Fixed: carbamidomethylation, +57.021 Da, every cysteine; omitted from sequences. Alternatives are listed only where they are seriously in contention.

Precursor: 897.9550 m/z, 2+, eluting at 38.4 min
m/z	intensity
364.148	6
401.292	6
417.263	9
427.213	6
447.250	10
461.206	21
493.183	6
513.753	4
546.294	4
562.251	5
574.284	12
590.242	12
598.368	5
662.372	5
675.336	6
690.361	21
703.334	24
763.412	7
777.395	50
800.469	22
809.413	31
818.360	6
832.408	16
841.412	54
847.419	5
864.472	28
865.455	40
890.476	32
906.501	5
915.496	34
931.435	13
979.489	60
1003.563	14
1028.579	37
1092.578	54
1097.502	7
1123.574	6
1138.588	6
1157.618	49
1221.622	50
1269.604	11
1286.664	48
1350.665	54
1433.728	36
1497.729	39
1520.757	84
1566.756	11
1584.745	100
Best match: LPSFEELDTTNM[Oxidation]LLR [secure]
Matched intensity: 78%
Cleavages seen: 11 of 14
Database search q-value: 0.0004
Order taken from the database: N11-M12, L13-R15
Identified fragments: y3+ (401.292), internal-PSFE (461.206), a5+ (546.294), b5+ (574.284), y5-CH4SO+ (598.368), y5+ (662.372), a6+ (675.336), b6+ (703.334), y6+ (763.412), y7-CH4SO+ (800.469), y14-CH4SO++ (809.413), y14-H2O++ (832.408), y14++ (841.412), y7-NH3+ (847.419), y7+ (864.472), y8-CH4SO+ (915.496), b8+ (931.435), y8+ (979.489), y9-CH4SO+ (1028.579), y9+ (1092.578), y10-CH4SO+ (1157.618), y10+ (1221.622), y11-CH4SO+ (1286.664), y11+ (1350.665), y12-CH4SO+ (1433.728), y12+ (1497.729), y13-CH4SO+ (1520.757), y13-H2O+ (1566.756), y13+ (1584.745)

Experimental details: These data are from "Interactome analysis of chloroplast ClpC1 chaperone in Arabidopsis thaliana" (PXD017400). Sample origin: Arabidopsis thaliana. The digesting enzyme was trypsin. Which instrument? Q Exactive.